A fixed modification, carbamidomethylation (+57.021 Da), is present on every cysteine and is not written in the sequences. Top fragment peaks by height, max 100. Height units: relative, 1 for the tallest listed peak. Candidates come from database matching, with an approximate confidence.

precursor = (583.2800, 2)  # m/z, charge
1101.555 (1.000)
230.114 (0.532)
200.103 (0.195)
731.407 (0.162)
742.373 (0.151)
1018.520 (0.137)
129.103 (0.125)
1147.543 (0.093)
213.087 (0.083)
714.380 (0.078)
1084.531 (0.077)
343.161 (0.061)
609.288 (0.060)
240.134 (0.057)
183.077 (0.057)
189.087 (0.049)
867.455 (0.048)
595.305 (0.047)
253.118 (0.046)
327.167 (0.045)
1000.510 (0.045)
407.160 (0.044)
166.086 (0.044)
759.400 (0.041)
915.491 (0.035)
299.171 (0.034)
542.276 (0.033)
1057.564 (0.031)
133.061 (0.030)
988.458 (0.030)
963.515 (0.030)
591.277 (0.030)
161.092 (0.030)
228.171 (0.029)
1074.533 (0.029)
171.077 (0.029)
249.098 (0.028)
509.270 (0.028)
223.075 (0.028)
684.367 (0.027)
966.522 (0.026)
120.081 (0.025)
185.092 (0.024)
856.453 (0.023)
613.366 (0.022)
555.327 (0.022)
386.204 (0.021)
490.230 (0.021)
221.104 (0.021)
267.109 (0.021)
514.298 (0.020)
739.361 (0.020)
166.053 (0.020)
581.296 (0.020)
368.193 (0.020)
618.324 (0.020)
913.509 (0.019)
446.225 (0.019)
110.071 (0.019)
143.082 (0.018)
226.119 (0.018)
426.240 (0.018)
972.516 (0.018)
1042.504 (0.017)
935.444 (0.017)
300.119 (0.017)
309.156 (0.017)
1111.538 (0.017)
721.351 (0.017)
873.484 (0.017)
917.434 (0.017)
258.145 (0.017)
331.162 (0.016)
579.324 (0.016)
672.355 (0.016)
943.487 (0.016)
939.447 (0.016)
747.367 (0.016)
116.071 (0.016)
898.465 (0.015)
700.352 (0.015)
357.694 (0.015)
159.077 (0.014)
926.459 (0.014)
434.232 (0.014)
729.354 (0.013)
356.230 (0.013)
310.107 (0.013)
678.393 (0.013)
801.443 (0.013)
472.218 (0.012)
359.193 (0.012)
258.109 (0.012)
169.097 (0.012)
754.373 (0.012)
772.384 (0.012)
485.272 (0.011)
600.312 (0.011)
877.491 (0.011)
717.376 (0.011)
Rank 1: RGRGGAGFPSGM[+15.9949] [70%]; else something else [30%]
Observed mass: 1164.545 Da
Explained peaks:
166.05  y1
223.08  y2
310.11  y3
407.16  y4
759.40  b8
856.45  b9
943.49  b10
1000.51  b11
159.08  y2-CH4SO
343.16  y4-CH4SO
490.23  y5-CH4SO
595.31  b7-NH3
742.37  b8-NH3
926.46  b10-NH3
731.41  a8
915.49  a10
972.52  a11
120.08  Imm-F

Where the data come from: Derived from Caenorhabditis elegans. Meiotic nuclei isolated from young adults; anti-HA immunoprecipitation of SYP-4::HA, SDS-PAGE, in-gel trypsin or chymotrypsin digestion; nanoLC C18 (HSS T3) coupled to Orbitrap Fusion Lumos, positive mode, data-dependent MS/MS; Mascot search with phospho (STY). Peptides were produced with chymotrypsin as the protease.